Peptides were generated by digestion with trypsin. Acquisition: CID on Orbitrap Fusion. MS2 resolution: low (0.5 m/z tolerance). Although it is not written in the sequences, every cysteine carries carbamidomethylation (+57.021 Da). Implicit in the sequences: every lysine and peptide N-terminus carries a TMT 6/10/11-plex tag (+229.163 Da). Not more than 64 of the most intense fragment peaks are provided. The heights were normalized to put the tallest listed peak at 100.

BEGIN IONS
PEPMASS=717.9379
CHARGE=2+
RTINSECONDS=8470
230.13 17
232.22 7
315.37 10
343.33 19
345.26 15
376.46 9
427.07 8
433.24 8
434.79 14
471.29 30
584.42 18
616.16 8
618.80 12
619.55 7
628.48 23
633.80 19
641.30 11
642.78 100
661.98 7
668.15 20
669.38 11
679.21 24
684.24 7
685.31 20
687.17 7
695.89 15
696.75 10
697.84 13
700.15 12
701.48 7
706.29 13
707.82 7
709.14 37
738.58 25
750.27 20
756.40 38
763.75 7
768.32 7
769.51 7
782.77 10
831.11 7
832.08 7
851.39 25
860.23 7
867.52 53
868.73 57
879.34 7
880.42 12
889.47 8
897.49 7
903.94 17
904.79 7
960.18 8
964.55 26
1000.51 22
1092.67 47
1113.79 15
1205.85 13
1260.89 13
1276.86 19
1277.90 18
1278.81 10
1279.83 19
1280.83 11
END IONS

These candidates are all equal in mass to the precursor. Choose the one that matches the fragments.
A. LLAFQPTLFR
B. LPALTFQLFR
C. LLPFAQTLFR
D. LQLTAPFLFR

Option D: LQLTAPFLFR.

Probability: 99%
Fragment ions: y9 = 1092.67; b5 = 756.40; prec-H2O++ = 709.14; b2 = 471.29; y8 = 964.55; y7 = 851.39; y5 = 679.21; b7 = 1000.51; b4 = 685.31; y6 = 750.27; b4-NH3 = 668.15; b1 = 343.33; b3 = 584.42; b8 = 1113.79; a1 = 315.37